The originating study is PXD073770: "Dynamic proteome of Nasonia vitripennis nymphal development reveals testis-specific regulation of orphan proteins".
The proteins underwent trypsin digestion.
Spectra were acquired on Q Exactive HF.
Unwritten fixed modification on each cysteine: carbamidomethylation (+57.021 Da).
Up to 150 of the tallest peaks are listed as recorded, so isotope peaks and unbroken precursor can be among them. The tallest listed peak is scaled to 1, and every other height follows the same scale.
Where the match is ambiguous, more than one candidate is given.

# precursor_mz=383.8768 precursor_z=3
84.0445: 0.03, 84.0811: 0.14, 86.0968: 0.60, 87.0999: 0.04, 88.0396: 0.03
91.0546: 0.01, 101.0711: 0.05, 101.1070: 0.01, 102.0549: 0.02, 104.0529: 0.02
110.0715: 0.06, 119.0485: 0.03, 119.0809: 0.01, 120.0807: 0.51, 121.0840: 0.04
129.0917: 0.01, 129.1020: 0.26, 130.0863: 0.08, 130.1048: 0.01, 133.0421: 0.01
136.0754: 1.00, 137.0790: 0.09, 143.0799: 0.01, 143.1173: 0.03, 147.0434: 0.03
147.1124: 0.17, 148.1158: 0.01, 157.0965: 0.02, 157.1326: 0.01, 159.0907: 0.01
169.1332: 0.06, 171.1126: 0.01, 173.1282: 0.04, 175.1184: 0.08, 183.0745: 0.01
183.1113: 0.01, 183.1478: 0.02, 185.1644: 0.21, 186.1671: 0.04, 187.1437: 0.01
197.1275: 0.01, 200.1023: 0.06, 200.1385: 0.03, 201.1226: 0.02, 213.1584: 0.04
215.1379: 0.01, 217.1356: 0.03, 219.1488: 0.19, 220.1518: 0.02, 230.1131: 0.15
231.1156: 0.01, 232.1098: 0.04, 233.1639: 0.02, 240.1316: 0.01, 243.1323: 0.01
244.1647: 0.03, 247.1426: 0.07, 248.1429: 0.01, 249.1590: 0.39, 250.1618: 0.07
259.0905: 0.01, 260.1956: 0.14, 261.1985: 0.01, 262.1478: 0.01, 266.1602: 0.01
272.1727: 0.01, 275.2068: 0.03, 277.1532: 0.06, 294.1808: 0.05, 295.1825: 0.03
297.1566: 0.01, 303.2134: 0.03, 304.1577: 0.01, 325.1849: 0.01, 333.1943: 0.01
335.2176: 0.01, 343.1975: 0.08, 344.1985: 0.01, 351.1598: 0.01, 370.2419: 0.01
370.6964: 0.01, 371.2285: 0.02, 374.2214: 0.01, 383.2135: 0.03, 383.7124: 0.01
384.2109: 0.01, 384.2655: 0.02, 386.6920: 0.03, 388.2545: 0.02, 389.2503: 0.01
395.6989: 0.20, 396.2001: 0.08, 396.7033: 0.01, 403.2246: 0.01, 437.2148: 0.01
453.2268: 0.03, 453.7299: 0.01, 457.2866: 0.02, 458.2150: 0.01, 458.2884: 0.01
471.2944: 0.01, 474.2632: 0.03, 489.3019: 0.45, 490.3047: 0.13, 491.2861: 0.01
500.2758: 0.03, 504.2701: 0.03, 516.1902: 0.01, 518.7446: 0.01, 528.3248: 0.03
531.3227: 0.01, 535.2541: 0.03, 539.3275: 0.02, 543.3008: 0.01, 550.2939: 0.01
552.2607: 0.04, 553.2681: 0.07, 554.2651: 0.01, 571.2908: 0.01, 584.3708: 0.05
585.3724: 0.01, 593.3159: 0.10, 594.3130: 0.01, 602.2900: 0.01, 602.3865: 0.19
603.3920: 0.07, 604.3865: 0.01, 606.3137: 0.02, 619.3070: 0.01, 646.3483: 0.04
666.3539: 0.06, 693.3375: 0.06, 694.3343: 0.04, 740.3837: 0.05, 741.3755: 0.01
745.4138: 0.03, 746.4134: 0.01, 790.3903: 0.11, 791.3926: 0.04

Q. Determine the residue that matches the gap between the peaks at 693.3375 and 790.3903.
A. The distance between the peaks is 97.0528, which fits the residue mass of proline (P), 97.0528.

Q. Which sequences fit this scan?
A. FVIPSDSEKK 99%

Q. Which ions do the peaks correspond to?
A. Imm-E-H2O 84.0445, Imm-K-NH3 84.0811, Imm-L/I 86.0968, Imm-L/I 13C 87.0999, Imm-D 88.0396, Imm-K 101.1070, Imm-E 102.0549, Imm-F 120.0807, Imm-F 13C 121.0840, y1-H2O 129.1020, y1-NH3 130.0863, y1-H2O 13C 130.1048, y1 147.1124, y1 13C 148.1158, a2 219.1488, a2 13C 220.1518, b2 247.1426, y2 275.2068, y7-H2O++ 386.6920, y7++ 395.6989, y7++ 13C 396.2001, y7++ 13C2 396.7033, y4 491.2861, internal PSDSE 516.1902, y5 606.3137, y6 693.3375, y7 790.3903, y7 13C 791.3926

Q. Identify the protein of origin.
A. Chitin-binding type-4 domain-containing protein (100118714, A0A7M7G4A4), residues 159 to 168.

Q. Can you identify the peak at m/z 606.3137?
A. The annotation at m/z 606.3137 is y5, which stands for the last 5 residues (DSEKK), charge 1+.

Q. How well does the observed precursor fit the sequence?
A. +0.7 ppm, based on a calculated m/z of 383.8765.